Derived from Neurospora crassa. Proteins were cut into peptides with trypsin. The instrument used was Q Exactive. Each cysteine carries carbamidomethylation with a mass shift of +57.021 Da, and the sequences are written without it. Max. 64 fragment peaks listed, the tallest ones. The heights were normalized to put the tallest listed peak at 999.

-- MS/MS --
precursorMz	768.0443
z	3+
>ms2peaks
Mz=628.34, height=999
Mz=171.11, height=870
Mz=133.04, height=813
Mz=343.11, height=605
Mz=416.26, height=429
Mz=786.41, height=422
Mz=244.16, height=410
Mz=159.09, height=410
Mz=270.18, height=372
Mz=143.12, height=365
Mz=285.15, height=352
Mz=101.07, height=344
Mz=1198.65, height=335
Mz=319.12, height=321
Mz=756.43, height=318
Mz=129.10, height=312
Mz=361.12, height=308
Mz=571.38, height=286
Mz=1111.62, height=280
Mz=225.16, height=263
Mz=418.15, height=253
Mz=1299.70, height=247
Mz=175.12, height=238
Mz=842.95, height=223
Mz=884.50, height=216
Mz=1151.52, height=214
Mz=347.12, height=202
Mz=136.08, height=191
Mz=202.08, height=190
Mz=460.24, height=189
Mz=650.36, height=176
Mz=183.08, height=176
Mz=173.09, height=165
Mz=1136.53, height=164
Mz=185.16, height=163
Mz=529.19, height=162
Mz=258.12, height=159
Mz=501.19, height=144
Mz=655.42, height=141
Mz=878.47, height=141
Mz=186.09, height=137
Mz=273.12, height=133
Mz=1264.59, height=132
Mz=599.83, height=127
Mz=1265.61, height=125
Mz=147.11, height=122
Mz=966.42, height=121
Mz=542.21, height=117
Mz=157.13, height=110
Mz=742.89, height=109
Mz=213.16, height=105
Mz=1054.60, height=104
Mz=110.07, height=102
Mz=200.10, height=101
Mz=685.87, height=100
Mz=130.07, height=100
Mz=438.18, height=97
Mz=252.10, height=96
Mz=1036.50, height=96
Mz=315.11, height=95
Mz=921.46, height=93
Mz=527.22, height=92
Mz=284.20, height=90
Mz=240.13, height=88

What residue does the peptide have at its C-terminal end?
R = arginine.

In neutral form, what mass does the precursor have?
M = (m/z − 1.00728) × 3 = 2301.111 Da.

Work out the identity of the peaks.
175.12 y1 +R, 416.26 y3 +QI, 628.34 y5 +PD, 756.43 y6 +K, 884.50 y7 +Q, 1054.60 y9 +GL, 1111.62 y10 +G, 1198.65 y11 +S, 599.83 y11^2+, 1299.70 y12 +T, 650.36 y12^2+, 685.87 y13^2+ +A, 742.89 y14^2+ +N, 786.41 y15^2+ +S, 842.95 y16^2+ +I, 878.47 y17^2+ +A, 361.12 b3 +EAC, 183.08 b2-H2O, 343.11 b3-H2O, 529.19 b4-H2O, 173.09 a2, 143.12 internal-GL-CO, 171.11 internal-GL, 186.09 internal-NA, 202.08 internal-SN, 258.12 internal-WA, 273.12 internal-SNA, 319.12 internal-CW-CO, 347.12 internal-CW, 418.15 internal-ACW, 101.07 immonium Q, 133.04 immonium C(cam), 159.09 immonium W

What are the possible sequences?
EACWAISNATSGGLQKPDQIR 99%